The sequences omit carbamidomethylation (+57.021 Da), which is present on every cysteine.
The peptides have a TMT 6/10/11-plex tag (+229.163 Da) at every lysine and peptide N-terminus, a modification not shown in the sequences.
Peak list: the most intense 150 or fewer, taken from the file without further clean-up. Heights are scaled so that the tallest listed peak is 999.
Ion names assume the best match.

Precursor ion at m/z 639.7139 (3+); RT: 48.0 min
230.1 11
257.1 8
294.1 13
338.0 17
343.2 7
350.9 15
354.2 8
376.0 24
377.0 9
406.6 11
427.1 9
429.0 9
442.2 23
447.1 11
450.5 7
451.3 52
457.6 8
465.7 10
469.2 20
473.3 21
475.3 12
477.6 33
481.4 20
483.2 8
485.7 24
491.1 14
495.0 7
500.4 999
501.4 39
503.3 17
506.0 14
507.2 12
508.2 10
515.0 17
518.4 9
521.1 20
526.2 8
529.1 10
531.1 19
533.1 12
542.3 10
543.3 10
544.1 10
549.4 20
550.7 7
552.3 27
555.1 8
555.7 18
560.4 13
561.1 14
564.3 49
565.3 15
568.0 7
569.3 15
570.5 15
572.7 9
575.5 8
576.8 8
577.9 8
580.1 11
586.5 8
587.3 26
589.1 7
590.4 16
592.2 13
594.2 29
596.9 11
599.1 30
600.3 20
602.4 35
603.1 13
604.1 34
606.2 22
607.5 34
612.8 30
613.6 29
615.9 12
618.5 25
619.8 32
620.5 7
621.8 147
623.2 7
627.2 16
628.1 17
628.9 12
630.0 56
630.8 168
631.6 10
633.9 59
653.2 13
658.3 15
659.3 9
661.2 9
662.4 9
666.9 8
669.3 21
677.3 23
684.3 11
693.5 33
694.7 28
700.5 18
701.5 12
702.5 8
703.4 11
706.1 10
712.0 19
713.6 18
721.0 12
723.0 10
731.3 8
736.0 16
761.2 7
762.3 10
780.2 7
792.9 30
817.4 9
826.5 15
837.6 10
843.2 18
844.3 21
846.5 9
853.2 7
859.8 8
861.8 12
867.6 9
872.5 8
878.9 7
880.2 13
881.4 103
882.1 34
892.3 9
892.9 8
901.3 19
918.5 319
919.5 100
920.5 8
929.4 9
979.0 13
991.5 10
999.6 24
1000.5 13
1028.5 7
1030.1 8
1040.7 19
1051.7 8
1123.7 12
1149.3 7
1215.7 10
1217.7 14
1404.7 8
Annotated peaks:
mz,ion
500.4,b5++
564.3,y3
565.3,y3 isotope
587.3,b1
612.8,b7++
633.9,precursor-H2O+++
677.3,b8++
693.5,y4
918.5,y6
919.5,y6 isotope
999.6,b5
1000.5,b5 isotope
Leading candidate: KLPSDPQESTK
Match probability: 0.98
Modified residues: only the fixed ones; Molecular formula: C76[13C]12H148N17[15N]3O26; Calculated mass: 1916.1187 Da; Share of listed intensity explained: 41%; Bond coverage: 4 of 10; Protein's organism: Homo sapiens; Residues the ladder does not order: L2-D5, P6-Q7, S9-K11

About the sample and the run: The sample under study is from Homo sapiens. Proteins were digested with trypsin. Instrument: Orbitrap Fusion Lumos (fragmentation by CID). Fragment m/z values are accurate only to about 0.5.